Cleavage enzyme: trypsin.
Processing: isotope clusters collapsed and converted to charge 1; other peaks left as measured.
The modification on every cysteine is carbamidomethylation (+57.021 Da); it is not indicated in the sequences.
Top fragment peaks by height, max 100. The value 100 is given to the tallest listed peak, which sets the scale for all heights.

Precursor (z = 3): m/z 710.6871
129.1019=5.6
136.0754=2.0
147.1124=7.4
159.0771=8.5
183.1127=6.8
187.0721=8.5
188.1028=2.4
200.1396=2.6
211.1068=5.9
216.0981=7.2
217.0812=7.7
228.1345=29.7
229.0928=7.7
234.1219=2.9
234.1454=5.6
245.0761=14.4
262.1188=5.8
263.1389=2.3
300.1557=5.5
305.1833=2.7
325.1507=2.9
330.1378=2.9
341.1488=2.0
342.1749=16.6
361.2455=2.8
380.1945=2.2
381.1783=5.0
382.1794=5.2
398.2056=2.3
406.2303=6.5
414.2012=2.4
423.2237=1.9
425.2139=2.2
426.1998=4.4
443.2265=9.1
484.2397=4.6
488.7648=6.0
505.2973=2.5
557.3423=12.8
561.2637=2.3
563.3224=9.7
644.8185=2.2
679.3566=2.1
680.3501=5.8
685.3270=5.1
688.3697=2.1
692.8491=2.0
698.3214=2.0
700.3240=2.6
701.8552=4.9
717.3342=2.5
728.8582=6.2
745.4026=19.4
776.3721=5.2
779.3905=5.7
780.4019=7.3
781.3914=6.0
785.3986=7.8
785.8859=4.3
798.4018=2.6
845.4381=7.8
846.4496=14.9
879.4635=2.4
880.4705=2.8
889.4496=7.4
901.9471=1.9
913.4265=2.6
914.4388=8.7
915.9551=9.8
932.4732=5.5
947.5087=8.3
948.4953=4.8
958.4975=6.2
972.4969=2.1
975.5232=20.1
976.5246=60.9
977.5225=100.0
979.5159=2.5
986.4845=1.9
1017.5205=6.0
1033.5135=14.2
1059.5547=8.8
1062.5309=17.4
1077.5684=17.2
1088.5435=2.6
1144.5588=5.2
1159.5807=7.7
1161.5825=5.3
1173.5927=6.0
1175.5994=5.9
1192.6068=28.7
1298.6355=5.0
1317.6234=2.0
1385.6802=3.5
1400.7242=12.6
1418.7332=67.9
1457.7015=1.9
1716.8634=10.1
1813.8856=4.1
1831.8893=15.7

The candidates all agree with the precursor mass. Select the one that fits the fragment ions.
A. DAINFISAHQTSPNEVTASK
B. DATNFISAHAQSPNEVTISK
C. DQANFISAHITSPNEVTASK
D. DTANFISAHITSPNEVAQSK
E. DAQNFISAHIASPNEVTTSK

A: DAINFISAHQTSPNEVTASK. Looking at matched b and y ions, we get 20 for A, 5 for B, 11 for C, 4 for D and 6 for E.

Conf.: confident
Labelled peaks: 129.1019 = y1-H2O | 147.1124 = y1 | 159.0771 = a2 | 187.0721 = b2 | 234.1454 = y2 | 300.1557 = b3 | 305.1833 = y3 | 406.2303 = y4 | 414.2012 = b4 | 423.2237 = y8++ | 505.2973 = y5 | 561.2637 = b5 | 728.8582 = y14++ | 785.3986 = y15++ | 845.4381 = y8 | 915.9551 = y17++ | 932.4732 = y9 | 972.4969 = y18++ | 1033.5135 = y10 | 1144.5588 = y11-NH3 | 1161.5825 = y11 | 1298.6355 = y12 | 1716.8634 = y16 | 1813.8856 = y17-NH3